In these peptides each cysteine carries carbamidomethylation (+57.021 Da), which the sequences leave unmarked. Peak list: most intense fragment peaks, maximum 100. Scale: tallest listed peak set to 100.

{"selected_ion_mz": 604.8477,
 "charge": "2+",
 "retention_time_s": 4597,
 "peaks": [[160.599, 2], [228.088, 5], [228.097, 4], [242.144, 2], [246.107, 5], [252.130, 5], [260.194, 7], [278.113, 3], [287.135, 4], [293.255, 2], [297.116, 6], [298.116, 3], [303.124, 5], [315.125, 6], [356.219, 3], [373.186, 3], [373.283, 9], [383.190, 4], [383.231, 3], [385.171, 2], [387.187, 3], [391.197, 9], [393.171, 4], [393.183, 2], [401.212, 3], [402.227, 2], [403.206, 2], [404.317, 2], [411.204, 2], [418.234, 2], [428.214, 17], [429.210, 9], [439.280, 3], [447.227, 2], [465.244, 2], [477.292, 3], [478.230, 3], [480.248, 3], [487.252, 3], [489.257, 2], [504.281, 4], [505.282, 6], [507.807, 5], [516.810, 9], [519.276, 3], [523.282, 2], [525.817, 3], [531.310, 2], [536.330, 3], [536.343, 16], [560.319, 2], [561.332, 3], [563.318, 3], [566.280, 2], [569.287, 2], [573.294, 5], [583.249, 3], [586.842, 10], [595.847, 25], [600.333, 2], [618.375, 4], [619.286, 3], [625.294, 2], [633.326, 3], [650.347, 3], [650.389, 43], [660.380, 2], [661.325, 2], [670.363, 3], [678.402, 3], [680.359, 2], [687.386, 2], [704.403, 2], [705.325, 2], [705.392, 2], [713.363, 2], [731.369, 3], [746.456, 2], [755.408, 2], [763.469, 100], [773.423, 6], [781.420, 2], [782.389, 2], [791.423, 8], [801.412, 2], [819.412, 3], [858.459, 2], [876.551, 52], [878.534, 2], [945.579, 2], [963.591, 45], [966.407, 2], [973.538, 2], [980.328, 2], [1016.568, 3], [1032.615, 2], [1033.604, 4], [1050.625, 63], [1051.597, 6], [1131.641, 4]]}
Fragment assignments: {"b3-H2O": 228.097, "b3": 246.107, "y2": 260.194, "int NY": 278.113, "b4-H2O": 315.125, "y3": 373.283, "int INY": 391.197, "b5-H2O": 428.214, "int LINY": 504.281, "y9-H2O²⁺": 516.810, "y9²⁺": 525.817, "y4": 536.343, "y10²⁺": 561.332, "prec-H2O²⁺": 595.847, "y5": 650.389, "y6-NH3": 746.456, "y6": 763.469, "y7": 876.551, "y8-H2O": 945.579, "y8": 963.591, "y9-H2O": 1032.615, "y9-NH3": 1033.604, "y9": 1050.625}
Match: SASSLINYLLK
Probability: 99%
Formula: C55H93N13O17 | Monoisotopic mass: 1207.6812 Da | Precursor mass error: -0.3 ppm | Explained intensity: 64% | Bond coverage: 9 of 10 | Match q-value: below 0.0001 | Taxon: Flavobacterium johnsoniae | Neutral mass: 1207.681 Da

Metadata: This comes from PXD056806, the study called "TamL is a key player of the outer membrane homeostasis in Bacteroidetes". The sample derives from Flavobacterium johnsoniae. Conditions of this sample: medium: CYE medium. Digestion enzyme: trypsin. Acquisition was done on timsTOF Pro.